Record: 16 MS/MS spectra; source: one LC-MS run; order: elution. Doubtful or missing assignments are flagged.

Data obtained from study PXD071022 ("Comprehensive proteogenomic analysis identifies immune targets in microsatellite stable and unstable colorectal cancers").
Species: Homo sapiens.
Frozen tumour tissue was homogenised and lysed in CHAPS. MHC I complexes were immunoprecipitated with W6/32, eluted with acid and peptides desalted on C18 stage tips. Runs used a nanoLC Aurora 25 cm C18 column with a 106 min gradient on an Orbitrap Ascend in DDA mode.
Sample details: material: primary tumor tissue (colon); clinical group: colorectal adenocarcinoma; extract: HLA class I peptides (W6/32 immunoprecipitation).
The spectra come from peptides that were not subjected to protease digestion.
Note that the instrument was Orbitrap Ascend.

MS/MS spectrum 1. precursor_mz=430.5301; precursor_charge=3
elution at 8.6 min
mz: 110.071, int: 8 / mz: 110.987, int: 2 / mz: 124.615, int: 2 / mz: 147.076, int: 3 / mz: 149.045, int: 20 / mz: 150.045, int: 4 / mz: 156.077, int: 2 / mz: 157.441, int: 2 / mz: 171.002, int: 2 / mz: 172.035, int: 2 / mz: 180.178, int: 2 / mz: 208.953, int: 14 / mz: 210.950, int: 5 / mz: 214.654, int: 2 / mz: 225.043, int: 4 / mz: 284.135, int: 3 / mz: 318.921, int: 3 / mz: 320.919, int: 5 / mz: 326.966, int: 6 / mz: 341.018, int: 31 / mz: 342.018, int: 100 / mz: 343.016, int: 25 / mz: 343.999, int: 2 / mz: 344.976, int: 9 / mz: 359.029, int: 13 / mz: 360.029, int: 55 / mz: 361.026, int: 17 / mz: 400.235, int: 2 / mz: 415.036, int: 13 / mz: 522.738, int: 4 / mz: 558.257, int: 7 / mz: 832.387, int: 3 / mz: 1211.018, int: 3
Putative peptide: no reliable match

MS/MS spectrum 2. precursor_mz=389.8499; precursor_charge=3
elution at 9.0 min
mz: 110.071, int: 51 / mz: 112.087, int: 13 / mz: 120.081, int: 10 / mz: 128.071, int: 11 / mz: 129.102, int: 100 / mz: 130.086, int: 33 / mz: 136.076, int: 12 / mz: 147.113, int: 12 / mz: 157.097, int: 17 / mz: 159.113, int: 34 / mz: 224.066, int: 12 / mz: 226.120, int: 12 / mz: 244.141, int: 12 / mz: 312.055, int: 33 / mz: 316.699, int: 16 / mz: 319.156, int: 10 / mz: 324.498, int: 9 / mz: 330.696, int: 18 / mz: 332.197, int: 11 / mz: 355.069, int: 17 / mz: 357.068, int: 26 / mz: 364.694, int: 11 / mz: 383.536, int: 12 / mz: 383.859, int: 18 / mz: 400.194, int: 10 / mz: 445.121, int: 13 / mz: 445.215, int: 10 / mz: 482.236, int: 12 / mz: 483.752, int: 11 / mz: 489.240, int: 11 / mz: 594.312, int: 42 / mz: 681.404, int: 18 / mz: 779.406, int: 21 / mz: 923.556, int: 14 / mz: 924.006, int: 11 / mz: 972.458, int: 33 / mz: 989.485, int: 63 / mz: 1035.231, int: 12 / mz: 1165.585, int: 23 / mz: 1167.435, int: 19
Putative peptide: unidentified

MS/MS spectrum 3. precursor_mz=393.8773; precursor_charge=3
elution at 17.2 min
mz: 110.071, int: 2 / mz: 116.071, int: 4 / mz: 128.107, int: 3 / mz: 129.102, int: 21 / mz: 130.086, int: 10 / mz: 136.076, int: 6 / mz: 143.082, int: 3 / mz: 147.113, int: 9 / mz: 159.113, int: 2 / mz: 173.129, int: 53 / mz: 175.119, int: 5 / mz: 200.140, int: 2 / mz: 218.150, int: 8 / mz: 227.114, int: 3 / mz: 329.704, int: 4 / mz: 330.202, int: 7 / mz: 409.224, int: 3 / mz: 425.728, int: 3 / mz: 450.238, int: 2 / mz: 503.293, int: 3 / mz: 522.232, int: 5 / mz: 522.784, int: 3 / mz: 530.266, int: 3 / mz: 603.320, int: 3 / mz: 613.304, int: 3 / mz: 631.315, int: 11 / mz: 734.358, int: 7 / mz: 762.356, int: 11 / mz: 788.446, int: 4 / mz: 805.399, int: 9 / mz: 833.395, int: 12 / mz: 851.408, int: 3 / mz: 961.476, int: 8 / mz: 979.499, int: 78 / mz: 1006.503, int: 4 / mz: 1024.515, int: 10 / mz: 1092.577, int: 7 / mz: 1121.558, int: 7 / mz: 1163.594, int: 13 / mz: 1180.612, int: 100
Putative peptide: SISRASQTMAK, highly likely, 95%
Intensity explained: 42%
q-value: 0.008
Peak annotations: 147.113 = y1, 218.150 = y2, 450.238 = y4, 979.499 = y9, 1092.577 = y10, 129.102 = y1-H2O, 130.086 = y1-NH3, 200.140 = y2-H2O, 173.129 = a2
Probably mixed in: RSYDRSLQR, charge 3, m/z 394.21; its peaks: 175.119 = y1, 503.293 = y4, 522.232 = b4, 1006.503 = b8, 1024.515 = y8

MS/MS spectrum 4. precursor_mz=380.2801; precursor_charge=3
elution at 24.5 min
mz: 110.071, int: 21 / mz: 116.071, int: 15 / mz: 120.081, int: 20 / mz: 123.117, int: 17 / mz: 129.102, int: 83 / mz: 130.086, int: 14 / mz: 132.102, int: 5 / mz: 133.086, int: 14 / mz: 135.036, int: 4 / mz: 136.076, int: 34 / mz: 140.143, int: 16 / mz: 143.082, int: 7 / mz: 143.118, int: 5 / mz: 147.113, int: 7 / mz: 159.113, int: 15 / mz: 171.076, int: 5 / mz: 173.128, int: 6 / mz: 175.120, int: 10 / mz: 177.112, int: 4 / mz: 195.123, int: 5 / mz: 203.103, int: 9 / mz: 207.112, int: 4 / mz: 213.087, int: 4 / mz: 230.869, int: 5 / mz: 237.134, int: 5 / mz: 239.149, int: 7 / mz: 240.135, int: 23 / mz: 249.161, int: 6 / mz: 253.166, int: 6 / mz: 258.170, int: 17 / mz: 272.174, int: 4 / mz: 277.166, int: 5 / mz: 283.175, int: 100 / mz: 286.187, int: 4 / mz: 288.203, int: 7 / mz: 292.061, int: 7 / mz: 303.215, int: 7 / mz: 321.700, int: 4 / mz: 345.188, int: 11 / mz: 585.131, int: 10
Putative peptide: no reliable match

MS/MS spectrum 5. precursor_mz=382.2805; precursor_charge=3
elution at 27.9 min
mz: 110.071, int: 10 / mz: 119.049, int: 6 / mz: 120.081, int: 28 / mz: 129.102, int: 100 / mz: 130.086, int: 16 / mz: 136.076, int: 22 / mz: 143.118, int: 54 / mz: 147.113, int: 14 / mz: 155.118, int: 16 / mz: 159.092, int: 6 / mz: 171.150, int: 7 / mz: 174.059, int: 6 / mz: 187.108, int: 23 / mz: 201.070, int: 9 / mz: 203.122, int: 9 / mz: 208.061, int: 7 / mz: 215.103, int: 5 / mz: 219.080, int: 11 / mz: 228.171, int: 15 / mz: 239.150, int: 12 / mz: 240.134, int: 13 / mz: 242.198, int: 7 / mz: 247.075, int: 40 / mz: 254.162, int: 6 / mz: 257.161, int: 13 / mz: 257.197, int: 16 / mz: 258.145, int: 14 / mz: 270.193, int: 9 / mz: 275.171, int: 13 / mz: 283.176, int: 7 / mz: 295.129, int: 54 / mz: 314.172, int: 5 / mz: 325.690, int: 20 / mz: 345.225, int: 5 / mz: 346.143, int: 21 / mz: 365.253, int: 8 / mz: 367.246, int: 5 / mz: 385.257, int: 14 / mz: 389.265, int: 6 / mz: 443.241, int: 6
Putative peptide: no confident match

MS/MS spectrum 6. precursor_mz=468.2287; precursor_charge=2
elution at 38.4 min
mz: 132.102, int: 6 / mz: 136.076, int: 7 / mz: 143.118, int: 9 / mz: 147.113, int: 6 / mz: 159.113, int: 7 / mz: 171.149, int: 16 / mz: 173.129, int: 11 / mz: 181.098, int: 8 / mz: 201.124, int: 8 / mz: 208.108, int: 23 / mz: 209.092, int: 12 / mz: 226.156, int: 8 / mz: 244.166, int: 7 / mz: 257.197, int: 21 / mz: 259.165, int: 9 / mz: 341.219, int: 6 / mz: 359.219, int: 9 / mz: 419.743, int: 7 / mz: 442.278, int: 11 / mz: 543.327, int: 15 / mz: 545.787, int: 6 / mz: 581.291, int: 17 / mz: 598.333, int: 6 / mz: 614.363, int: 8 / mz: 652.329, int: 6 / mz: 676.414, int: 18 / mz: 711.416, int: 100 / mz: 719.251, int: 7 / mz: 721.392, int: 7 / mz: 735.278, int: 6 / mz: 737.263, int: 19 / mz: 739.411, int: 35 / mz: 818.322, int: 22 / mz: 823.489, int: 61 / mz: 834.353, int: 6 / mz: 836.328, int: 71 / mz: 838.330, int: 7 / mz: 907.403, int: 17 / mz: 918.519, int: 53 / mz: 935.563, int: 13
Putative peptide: unknown

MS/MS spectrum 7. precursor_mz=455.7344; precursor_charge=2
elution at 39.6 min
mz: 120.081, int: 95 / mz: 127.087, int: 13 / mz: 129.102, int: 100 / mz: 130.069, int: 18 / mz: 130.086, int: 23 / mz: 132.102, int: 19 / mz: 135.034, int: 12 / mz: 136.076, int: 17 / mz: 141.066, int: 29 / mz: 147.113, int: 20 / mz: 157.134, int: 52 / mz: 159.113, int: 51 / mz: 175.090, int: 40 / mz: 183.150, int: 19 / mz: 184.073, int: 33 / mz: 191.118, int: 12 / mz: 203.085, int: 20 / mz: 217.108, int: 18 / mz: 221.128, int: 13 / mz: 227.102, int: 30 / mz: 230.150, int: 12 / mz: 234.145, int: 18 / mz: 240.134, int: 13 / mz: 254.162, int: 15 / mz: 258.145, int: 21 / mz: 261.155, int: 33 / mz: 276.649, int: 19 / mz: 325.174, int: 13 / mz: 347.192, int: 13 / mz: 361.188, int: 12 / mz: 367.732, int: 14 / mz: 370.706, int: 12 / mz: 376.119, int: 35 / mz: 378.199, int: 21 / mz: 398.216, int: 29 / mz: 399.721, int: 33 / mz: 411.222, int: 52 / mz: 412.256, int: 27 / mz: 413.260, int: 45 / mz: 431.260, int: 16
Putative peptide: no confident match

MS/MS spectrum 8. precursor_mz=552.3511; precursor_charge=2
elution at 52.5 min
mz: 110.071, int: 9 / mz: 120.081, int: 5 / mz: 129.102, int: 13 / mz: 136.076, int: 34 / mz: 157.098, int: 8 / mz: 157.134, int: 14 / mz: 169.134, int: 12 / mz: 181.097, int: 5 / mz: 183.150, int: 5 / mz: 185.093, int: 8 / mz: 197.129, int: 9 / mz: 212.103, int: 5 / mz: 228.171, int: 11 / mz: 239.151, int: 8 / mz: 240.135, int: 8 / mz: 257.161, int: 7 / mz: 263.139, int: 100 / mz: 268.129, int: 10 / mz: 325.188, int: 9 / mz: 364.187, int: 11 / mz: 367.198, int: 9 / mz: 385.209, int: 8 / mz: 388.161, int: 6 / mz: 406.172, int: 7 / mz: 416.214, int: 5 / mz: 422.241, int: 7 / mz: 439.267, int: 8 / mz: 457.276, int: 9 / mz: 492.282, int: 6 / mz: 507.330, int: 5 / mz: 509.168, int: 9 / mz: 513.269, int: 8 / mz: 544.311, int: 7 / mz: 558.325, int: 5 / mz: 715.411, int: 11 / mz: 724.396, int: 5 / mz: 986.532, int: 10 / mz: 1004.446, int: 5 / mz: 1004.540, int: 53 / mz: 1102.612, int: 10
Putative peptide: KTRLIKTFP, more likely than not, 65%
Peak annotations: 263.139 = y2, 364.187 = y3, 492.282 = y4, 120.081 = imm. F

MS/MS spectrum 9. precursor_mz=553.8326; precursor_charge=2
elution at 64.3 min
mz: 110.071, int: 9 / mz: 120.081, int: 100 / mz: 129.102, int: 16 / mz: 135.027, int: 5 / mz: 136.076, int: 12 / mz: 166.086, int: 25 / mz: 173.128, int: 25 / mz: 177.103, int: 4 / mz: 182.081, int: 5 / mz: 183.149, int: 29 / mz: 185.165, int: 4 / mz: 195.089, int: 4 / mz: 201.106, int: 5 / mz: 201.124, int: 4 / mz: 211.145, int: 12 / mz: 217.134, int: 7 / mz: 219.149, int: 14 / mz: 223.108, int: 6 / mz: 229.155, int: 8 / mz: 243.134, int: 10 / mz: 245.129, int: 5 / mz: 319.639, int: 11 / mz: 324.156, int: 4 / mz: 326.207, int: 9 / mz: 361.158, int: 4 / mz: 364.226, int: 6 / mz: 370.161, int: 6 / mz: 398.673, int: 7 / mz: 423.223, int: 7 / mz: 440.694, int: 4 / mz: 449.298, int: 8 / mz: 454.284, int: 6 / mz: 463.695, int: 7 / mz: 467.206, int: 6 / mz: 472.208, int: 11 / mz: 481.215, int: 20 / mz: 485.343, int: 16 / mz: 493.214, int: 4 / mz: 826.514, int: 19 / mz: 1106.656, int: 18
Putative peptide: no reliable match

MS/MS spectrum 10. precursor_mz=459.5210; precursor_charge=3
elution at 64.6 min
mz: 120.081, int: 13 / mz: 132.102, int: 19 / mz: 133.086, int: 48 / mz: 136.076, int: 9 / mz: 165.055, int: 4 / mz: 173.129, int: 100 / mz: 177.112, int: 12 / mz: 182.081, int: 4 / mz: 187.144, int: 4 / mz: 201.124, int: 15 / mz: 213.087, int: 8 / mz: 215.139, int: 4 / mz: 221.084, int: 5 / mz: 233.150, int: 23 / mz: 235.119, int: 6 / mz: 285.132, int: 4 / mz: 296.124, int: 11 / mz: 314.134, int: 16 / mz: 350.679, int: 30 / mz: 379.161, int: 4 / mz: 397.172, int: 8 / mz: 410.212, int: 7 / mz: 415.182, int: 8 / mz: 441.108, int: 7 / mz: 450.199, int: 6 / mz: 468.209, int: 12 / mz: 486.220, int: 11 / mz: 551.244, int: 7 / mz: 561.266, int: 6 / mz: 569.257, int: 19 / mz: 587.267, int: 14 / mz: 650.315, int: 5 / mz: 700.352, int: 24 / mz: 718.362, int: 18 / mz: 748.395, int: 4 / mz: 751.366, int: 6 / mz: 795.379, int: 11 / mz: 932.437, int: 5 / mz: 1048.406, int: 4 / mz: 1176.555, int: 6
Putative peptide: unknown

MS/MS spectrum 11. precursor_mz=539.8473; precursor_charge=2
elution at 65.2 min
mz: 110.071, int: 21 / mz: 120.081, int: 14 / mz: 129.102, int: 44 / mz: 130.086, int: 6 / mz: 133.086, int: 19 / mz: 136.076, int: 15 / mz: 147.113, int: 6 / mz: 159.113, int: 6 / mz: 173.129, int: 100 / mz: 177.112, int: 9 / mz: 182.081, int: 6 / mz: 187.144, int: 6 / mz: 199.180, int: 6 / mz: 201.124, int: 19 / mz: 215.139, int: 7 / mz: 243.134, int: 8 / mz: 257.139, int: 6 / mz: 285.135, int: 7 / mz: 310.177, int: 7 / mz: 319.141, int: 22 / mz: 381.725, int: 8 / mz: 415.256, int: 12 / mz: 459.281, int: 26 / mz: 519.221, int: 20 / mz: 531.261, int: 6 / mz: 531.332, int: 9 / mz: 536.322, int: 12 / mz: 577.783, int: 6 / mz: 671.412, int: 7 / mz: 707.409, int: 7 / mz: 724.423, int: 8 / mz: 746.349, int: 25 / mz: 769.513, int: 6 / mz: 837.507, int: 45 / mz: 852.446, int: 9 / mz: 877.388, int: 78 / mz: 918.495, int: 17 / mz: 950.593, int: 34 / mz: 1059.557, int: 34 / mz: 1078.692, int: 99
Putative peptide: KLISTLIYK, almost certain, 98%
Intensity explained: 35%
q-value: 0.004
Peak annotations: 147.113 = y1, 310.177 = y2, 724.423 = y6, 837.507 = y7, 950.593 = y8, 769.513 = b7, 129.102 = y1-H2O, 130.086 = y1-NH3, 531.332 = precursor-NH3(2+), 1078.692 = precursor, 136.076 = imm. Y

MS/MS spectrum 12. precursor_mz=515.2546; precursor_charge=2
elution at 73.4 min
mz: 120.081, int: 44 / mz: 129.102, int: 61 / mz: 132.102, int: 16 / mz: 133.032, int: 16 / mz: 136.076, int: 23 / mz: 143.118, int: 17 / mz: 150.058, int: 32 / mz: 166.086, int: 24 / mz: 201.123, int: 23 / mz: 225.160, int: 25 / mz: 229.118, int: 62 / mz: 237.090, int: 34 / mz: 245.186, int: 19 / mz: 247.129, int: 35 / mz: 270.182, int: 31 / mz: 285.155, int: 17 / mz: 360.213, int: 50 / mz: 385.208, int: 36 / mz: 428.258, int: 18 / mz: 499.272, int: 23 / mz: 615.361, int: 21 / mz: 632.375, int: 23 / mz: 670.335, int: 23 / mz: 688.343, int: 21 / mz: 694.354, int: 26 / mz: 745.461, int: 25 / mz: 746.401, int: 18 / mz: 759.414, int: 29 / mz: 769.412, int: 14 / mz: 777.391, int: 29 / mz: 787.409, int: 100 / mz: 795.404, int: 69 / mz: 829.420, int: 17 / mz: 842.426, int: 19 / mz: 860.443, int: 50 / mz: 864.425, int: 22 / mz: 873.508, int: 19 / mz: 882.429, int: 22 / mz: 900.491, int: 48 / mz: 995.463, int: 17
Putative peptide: no reliable match

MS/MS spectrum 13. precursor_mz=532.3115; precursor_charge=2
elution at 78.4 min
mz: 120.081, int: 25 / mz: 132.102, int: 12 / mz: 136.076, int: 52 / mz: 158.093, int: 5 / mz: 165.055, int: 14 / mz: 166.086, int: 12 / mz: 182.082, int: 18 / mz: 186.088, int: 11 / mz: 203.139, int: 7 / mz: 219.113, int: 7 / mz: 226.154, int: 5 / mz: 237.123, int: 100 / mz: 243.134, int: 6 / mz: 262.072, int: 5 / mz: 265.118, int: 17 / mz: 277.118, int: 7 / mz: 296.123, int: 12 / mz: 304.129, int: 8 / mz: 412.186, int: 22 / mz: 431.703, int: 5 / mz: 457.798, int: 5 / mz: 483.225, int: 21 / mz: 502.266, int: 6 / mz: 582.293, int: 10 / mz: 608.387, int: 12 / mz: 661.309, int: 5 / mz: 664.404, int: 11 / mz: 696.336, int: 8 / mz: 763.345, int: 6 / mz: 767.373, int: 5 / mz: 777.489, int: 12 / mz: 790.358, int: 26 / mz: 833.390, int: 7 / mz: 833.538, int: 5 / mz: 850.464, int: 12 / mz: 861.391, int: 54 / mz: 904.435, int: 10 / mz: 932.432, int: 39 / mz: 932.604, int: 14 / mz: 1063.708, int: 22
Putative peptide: unknown
Seems to contain ions of: TYFAVNANY, charge 2, m/z 531.75; its peaks: 182.082 = y1, 265.118 = b2, 296.123 = y2, 412.186 = b3, 483.225 = b4, 582.293 = b5, 696.336 = b6, 767.373 = b7

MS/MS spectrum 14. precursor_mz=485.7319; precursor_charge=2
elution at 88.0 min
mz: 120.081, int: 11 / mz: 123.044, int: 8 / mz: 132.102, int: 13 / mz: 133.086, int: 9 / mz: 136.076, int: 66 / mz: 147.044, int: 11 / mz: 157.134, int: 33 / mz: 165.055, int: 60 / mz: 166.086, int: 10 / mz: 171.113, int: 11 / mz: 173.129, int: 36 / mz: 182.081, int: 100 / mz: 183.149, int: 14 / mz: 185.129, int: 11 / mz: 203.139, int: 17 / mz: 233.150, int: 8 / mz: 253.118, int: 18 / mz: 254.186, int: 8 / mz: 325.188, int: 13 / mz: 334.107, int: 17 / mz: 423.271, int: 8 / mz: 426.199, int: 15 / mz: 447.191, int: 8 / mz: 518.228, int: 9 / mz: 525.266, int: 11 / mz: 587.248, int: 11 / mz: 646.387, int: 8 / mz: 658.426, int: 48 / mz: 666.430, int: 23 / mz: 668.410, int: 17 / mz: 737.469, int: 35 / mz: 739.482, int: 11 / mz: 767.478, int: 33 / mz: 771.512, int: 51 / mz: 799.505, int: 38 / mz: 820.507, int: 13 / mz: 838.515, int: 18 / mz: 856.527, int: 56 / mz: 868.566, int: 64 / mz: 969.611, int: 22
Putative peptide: ALMSDLSAY, highly likely, 85%
Intensity explained: 27%
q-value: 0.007
Peak annotations: 182.081 = y1, 253.118 = y2, 185.129 = b2, 518.228 = b5, 157.134 = a2, 334.107 = MSD internal, 447.191 = LMSD internal, 136.076 = imm. Y
Probably mixed in: TPISRLVAL, charge 2, m/z 485.31; its peaks: 132.102 = y1, 203.139 = y2, 658.426 = y6, 668.410 = b6, 767.478 = b7, 771.512 = y7, 838.515 = b8, 868.566 = y8

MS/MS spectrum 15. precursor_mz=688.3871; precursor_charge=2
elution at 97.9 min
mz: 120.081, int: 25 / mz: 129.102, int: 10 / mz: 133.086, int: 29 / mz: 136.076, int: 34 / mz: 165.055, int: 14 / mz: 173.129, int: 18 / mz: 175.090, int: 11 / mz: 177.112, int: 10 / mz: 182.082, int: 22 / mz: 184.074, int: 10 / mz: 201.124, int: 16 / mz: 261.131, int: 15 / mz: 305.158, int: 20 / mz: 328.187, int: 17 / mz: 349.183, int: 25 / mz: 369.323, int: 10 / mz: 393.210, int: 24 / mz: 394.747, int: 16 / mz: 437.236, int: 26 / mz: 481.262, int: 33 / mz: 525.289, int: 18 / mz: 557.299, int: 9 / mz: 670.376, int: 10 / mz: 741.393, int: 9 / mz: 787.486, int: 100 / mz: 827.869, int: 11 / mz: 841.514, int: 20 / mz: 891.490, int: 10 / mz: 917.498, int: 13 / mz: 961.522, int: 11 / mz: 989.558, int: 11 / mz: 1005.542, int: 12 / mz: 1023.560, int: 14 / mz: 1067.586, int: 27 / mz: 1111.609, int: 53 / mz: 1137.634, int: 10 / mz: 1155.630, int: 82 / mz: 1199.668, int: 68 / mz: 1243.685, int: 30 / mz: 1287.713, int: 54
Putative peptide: not identified

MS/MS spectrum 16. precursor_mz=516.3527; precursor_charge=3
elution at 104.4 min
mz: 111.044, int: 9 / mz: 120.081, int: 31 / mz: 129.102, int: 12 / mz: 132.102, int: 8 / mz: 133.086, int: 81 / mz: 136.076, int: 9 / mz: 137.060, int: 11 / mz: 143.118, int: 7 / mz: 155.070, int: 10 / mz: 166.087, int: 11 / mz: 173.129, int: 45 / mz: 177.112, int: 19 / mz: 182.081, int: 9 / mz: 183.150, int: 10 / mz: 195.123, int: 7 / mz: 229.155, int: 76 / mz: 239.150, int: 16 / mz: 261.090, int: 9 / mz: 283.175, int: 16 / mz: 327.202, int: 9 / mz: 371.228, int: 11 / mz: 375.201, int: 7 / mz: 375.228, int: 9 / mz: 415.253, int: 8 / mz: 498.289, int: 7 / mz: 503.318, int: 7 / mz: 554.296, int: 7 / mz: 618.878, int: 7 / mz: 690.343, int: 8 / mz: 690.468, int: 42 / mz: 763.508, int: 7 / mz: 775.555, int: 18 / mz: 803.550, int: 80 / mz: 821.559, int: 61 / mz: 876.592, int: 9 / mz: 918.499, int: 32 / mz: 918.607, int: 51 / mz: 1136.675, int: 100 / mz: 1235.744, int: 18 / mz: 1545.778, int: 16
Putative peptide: none found